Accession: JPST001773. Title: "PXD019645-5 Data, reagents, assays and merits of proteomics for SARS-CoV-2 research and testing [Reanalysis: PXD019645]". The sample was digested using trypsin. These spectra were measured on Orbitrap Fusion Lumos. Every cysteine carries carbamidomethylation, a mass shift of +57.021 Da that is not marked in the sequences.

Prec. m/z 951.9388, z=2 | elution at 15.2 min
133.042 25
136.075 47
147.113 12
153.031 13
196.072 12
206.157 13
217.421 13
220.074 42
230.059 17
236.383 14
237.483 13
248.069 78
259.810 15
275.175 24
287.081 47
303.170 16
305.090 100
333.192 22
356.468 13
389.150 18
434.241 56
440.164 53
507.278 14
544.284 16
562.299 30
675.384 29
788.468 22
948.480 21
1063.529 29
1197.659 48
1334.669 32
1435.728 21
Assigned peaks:
a_1 133.042
immonium Y 136.075
y_1 147.113
a_2 220.074
b_2-H2O 230.059
b_2 248.069
b_3-H2O 287.081
b_3 305.090
y_2 333.192
LDC internal 389.150
y_3 434.241
y_4-H2O 544.284
y_4 562.299
y_5 675.384
y_6 788.468
y_8 1063.529
y_11 1334.669
y_12 1435.728
Putative IDs: {"CSGYTGTLDCLLQTWK": 0.99}
Mods: only the fixed ones; Monoisotopic mass: 1901.8652 Da; Precursor mass error: -1.1 ppm; Cleavages seen: 11 of 15